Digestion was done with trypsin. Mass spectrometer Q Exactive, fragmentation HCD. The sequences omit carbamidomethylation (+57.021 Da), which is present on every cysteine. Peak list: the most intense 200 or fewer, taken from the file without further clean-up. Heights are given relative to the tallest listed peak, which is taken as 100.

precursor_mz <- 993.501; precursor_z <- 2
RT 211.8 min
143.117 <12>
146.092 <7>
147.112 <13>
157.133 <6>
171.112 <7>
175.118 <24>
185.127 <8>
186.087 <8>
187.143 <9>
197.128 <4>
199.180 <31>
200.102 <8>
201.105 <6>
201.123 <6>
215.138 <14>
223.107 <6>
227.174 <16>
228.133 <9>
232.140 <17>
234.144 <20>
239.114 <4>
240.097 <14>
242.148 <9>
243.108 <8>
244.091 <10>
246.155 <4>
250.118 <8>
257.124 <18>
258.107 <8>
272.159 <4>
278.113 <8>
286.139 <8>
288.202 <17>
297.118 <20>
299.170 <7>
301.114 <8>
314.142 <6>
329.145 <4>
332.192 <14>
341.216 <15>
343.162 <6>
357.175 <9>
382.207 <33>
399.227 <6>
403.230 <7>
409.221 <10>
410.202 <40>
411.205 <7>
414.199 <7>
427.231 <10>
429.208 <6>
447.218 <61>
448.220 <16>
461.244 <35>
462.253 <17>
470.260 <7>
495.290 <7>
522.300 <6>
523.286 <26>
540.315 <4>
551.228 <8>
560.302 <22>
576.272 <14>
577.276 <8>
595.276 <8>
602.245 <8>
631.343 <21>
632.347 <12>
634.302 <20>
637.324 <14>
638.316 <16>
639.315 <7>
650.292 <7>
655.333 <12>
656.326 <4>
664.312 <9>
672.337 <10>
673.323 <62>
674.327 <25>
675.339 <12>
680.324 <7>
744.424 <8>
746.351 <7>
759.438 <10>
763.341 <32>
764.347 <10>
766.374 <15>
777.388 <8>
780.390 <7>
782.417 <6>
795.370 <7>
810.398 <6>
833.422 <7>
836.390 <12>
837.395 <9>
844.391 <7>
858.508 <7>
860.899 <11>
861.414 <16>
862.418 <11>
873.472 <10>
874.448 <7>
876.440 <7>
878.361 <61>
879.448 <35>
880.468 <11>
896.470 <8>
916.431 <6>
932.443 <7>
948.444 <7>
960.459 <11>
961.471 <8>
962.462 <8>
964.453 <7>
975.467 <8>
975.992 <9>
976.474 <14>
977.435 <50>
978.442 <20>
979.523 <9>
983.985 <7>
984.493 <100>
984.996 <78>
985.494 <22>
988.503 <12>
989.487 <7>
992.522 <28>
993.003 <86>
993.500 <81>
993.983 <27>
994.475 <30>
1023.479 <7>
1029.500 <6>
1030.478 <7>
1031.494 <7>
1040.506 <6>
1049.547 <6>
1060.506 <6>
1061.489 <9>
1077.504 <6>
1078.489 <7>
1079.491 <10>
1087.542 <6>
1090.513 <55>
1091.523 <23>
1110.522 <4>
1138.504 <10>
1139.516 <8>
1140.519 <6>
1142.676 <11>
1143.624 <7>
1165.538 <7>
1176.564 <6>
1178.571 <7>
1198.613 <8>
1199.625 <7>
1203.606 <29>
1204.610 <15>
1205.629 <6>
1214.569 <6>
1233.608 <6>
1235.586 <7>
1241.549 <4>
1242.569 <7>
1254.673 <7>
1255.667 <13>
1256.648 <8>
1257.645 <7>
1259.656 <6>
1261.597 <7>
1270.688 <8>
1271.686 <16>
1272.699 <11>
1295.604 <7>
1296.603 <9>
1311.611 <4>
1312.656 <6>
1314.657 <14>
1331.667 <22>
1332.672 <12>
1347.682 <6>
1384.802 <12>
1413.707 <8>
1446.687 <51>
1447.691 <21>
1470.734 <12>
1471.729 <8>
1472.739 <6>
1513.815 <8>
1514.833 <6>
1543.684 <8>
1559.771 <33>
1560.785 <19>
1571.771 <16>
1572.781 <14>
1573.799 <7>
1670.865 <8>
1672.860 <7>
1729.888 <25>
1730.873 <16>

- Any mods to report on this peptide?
  Negative.

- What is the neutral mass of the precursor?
  Computed: 1984.987 Da. Method: (m/z − 1.00728) × 2.

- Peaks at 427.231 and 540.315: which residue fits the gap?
  The two peaks differ by 113.084; this matches leucine or isoleucine (L/I), residue mass 113.084.

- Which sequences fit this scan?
  QQGLLDQLLVDEGDEVSK (prob. 0.99)

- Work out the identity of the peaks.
  984.49 = p-H2O^2+ | 993.50 = p^2+ | 985.00 = p-H2O^2+ 13C | 878.36 = y8 | 1090.51 = y10 | 1446.69 = y13 | 977.44 = y9 | 410.20 = b4-NH3 | 879.45 = b8-NH3 | 1559.77 = y14 | 763.34 = y7 | 199.18 = internal-LL-CO | 1203.61 = y11 | 523.29 = b5-NH3 | 1729.89 = y16 | 1091.52 = y10 13C | 985.49 = p-H2O^2+ 13C2 | 1331.67 = y12 | 1447.69 = y13 13C | 978.44 = y9 13C | 297.12 = b3-NH3 | 234.14 = y2 | 634.30 = y6 | 1560.79 = y14 13C | 257.12 = b2 | 638.32 = b6-NH3 | 227.17 = internal-LL | 766.37 = b7-NH3 | 1204.61 = y11 13C | 1314.66 = y12-NH3 | 637.32 = b6-H2O | 240.10 = b2-NH3 | 147.11 = y1 | 143.12 = internal-GL-CO | 1332.67 = y12 13C | 655.33 = b6 | 427.23 = b4 | 244.09 = internal-DQ | 764.35 = y7 13C | 409.22 = b4-H2O | 242.15 = internal-QL | 357.18 = internal-LDQ | 186.09 = internal-QG | 896.47 = b8 | 171.11 = internal-GL | 470.26 = internal-LLDQ | 411.21 = b4-NH3 13C | 1672.86 = y15 | 299.17 = internal-QGL | 639.32 = b6-NH3 13C | 780.39 = y14^2+ | 522.30 = b5-H2O | 1205.63 = b11-H2O | 314.14 = b3 | 239.11 = b2-H2O | 540.32 = b5

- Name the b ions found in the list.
  b2, b3, b4, b5, b6 and b8.

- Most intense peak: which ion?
  Peak at m/z 984.493, assigned p-H2O^2+: the whole peptide after loss of water.

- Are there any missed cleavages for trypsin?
  None were missed.

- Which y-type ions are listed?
  y1, y2, y6, y7, y8, y9, y10, y11, y12, y13, y14, y15 and y16.